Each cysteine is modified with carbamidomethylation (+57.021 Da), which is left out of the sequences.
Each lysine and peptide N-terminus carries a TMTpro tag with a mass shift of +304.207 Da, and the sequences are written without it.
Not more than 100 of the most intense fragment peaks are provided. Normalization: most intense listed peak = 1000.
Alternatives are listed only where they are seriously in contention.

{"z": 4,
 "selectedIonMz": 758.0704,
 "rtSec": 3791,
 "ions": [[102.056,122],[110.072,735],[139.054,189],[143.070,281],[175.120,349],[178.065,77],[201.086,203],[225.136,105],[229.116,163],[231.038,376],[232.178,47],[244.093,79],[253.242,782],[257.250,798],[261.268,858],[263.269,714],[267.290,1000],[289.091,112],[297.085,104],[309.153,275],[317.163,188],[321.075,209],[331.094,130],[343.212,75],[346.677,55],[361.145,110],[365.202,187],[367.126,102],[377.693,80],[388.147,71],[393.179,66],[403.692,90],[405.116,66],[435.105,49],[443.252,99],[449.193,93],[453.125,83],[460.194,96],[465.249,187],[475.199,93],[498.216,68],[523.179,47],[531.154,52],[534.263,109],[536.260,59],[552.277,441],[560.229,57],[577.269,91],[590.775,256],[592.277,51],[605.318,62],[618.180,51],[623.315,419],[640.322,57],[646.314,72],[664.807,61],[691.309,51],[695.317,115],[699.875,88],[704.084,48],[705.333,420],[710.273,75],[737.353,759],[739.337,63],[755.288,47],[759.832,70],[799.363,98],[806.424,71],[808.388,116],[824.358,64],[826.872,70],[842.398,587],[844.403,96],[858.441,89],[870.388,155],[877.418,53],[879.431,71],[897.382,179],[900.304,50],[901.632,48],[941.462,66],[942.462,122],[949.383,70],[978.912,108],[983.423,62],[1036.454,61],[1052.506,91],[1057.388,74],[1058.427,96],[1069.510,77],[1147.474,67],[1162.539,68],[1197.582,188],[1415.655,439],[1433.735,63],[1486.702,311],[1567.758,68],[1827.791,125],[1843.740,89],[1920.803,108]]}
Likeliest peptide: CSANCCEDNQASMQQVHQCIER (confidence 0.99)
Error: -3.8 ppm; Intensity explained: 36%; Precursor neutral mass: 3028.252 Da
Peak identities: 175.120 is y1; 577.269 is y4; 705.333 is y5; 842.398 is y6; 941.462 is y7; 1069.510 is y8; 1197.582 is y9; 664.807 is y10^2; 1415.655 is y11; 1486.702 is y12; 465.249 is b1; 552.277 is b2; 623.315 is b3; 737.353 is b4; 897.382 is b5; 1052.506 is y8-NH3; 590.775 is y9-NH3^2; 799.363 is y13-NH3^2; 1058.427 is y17-NH3^2; 534.263 is b2-H2O; 475.199 is internal SMQQ; 102.056 is Imm-E; 110.072 is Imm-H

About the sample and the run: Source species: Cricetulus griseus. The enzyme used for digestion was trypsin. Data acquired on timsTOF Pro.